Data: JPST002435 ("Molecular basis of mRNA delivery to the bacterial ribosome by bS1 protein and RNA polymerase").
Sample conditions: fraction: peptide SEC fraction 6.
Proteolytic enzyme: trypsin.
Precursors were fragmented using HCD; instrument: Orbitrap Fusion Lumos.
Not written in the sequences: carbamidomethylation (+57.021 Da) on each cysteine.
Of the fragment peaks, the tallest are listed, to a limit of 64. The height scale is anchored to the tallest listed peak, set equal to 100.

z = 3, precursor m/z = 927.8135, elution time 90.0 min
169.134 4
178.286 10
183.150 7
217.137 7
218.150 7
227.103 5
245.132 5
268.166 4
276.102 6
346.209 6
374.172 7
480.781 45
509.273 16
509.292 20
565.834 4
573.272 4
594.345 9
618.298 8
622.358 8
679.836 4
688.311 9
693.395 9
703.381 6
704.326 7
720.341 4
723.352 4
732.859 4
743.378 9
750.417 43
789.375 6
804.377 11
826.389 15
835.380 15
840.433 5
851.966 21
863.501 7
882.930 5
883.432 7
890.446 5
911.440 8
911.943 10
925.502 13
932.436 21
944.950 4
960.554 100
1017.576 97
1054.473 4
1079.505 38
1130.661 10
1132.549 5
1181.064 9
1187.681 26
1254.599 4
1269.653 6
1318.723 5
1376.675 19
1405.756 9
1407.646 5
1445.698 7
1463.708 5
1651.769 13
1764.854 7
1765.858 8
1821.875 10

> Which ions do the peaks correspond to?
218.150 y2
346.209 y3
509.273 y4
622.358 y5
693.395 y6
750.417 y7
863.501 y8
960.554 y9
480.781 y9^2
1017.576 y10
509.292 y10^2
1130.661 y11
565.834 y11^2
1187.681 y12
594.345 y12^2
1318.723 y13
1405.756 y14
703.381 y14^2
851.966 y17^2
925.502 y18^2
245.132 b2
618.298 b5
804.377 b6
932.436 b7
1079.505 b8
1376.675 b11
1463.708 b12
1651.769 b14
1764.854 b15
1821.875 b16
1445.698 b12-18
217.137 a2
227.103 PE internal
268.166 LGP internal
276.102 SMG internal
374.172 PEF internal
573.272 PTVSMG internal
688.311 PEFWQ internal
835.380 PEFWQF internal
1765.858 b15 13C

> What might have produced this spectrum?
1. LMPEFWQFPTVSMGLGPIGAIYQAK | 99%